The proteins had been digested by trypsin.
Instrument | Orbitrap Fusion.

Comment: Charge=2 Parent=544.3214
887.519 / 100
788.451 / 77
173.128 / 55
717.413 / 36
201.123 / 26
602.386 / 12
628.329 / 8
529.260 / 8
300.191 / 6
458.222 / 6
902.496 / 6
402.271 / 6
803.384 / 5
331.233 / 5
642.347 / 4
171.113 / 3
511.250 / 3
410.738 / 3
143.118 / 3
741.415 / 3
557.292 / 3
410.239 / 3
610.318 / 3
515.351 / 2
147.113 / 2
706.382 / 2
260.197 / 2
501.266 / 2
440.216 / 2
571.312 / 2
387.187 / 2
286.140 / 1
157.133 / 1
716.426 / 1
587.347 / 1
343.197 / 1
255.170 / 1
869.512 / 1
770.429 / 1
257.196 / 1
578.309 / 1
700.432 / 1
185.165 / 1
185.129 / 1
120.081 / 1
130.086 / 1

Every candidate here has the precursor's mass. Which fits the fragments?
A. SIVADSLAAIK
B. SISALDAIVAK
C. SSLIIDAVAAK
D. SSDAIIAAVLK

(A)

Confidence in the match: confident
Fragment matches:
| m/z | ion |
|---|---|
| 130.086 | y1-NH3 |
| 143.118 | internal-VA-CO |
| 147.113 | y1 |
| 157.133 | internal-LA-CO |
| 171.113 | internal-VA |
| 173.128 | a2 |
| 185.129 | internal-LA |
| 201.123 | b2 |
| 260.197 | y2 |
| 286.140 | internal-VAD |
| 300.191 | b3 |
| 331.233 | y3 |
| 343.197 | internal-SLAA |
| 387.187 | internal-ADSL |
| 402.271 | y4 |
| 515.351 | y5 |
| 602.386 | y6 |
| 717.413 | y7 |
| 788.451 | y8 |
| 869.512 | y9-H2O |
| 887.519 | y9 |